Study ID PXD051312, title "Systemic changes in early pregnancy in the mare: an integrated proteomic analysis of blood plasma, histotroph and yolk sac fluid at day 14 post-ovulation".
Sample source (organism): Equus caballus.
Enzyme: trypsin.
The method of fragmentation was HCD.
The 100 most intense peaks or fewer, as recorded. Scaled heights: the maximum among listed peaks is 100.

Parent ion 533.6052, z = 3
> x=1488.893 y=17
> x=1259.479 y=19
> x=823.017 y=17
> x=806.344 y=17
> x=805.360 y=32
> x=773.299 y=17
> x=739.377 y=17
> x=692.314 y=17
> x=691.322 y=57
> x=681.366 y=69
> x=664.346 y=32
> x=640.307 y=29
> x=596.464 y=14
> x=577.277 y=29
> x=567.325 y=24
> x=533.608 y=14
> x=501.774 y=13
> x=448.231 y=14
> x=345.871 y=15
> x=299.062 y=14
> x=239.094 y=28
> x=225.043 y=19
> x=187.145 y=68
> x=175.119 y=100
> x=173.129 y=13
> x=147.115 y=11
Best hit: GRSFENNLNTYKR - 99%
PTMs: none
Formula: C68H107N23O22
Mass error: -1.5 ppm
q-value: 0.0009
Protein's organism: Equus caballus
Observed mass: 1597.794 Da
Fragment ions: y1 175.119, b4 448.231, prec+++ 533.608, y4 567.325, b5 577.277, y5-NH3 664.346, y5 681.366, b6 691.322, b7 805.360